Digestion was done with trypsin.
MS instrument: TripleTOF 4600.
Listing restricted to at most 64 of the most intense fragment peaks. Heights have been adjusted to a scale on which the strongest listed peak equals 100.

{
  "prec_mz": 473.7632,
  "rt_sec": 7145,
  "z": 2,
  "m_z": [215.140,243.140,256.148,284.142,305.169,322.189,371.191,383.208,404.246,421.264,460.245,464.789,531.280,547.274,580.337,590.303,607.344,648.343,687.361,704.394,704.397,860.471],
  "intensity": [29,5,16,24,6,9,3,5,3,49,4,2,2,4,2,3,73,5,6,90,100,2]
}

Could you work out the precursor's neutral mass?
The calculation (m/z − 1.00728) × 2 returns 945.512 Da.

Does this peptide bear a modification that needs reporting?
No reportable modification.

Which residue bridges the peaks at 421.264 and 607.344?
A gap of 186.080 fits tryptophan (W), residue mass 186.079.

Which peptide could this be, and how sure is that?
EIPWVFR - almost certain

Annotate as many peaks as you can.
{"322.189": "y2", "421.264": "y3", "607.344": "y4", "704.394": "y5", "590.303": "y4-NH3", "687.361": "y5-NH3", "215.140": "a2", "383.208": "int(PWV)"}

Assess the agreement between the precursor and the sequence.
Error in ppm: +4.9 (calculated m/z 473.7609).

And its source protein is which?
Large ribosomal subunit protein uL18m (mrpl18.L, Q7T0R5), residues 143 to 149.